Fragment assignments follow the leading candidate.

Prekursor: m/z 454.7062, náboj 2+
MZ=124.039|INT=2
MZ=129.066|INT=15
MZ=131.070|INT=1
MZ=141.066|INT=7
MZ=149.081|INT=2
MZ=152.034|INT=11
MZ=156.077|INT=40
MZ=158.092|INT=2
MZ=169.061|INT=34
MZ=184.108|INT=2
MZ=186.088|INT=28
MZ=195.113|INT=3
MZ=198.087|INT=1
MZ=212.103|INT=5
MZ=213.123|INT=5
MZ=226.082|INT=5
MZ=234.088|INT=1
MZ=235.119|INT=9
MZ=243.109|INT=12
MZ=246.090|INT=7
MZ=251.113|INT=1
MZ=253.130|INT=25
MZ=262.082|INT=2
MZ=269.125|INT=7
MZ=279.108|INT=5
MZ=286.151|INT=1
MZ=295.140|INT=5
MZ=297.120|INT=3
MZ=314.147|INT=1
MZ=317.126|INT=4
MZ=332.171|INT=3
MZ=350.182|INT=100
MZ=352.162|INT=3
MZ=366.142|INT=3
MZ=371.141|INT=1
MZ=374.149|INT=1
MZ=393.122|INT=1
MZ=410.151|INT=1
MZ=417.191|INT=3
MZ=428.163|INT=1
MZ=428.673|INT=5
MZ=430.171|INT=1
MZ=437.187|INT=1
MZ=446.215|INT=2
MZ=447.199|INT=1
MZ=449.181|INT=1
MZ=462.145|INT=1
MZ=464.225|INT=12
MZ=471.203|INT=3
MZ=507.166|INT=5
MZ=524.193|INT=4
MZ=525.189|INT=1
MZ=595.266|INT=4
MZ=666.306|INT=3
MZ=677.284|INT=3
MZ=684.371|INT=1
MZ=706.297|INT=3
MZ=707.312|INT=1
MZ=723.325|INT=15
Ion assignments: 156.077 (y1 +H); 253.130 (y2 +P); 350.182 (y3 +P); 464.225 (y4 +N); 595.266 (y5 +M); 666.306 (y6 +A); 723.325 (y7 +G); 186.088 (b2 +GQ); 243.109 (b3 +G); 314.147 (b4 +A); 235.119 (y2-18); 332.171 (y3-18); 446.215 (y4-18); 447.199 (y4-17); 706.297 (y7-17); 169.061 (b2-17); 226.082 (b3-17); 297.120 (b4-17); 428.163 (b5-17); 158.092 (a2); 286.151 (a4); 129.066 (internal GA); 184.108 (internal NP-28); 195.113 (internal PP); 212.103 (internal NP); 246.090 (internal MN); 317.126 (internal AMN); 374.149 (internal GAMN)
Candidate peptides:
1) GQGAMNPPH (very high, 99%)
Theoretical neutral mass: 907.3970 Da; Bonds covered: 7 of 8; Source protein: Nonsense-mediated mRNA decay factor SMG7 (Smg7, Q5RJH6); Organism: Mus musculus; Observed mass: 907.398 Da

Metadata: The sample originates from Mus musculus. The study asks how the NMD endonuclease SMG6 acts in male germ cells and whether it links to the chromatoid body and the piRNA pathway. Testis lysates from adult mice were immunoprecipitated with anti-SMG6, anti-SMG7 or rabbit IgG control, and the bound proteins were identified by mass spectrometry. Recorded for this sample: material: testis lysate; treatment: immunoprecipitation with anti-SMG7. Digest: trypsin. Spectra were acquired by HCD fragmentation; the instrument was LTQ Orbitrap Elite.